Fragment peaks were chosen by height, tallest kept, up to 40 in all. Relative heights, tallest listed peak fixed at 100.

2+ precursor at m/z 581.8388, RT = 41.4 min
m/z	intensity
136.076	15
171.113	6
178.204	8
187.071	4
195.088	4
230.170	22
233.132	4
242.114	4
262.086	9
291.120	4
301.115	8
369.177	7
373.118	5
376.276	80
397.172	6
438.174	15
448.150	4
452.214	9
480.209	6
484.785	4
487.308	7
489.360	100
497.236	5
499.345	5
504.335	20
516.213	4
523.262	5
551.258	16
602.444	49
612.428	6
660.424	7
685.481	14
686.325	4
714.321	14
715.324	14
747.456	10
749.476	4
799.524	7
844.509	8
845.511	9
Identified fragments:
171.113 b2
187.071 internal GE
230.170 cleaved tag
262.086 internal NM[+15.9949]
301.115 internal GEN
376.276 y1
397.172 b4-NH3
448.150 internal GENM[+15.9949]
489.360 y2
497.236 b5-CH4SO
602.444 y3
685.481 y4-CH4SO
749.476 y4
799.524 y5-CH4SO
Assignment: LGENM[+15.9949]ILK[+229.1629]
Est. probability: 0.99
Elemental formula: C48[13C]4H92N11[15N]O15S
Monoisotopic mass: 1161.6630 Da
Precursor mass error: +0.0 ppm
Share of listed intensity explained: 60%
Backbone bonds with an ion: 5 of 7
Protein: Elongation factor Ts, mitochondrial (Tsfm, Q9CZR8)
Position in protein: 192-199
Organism: Mus musculus
Measured neutral mass: 1161.663 Da
Residues the ladder does not order: L1-G2, E3-N4

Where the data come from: Species: Mus musculus. Experimental condition: run type: fraction series; material: liver; genotype: Hlcs floxed; time: 24 h fasted; tmt mix: eGFP-injected control and iCre-injected Hlcs liver knockout; fraction: 18. Proteins were proteolysed with trypsin. Fragmentation was carried out by HCD, with Orbitrap Fusion Lumos as the instrument.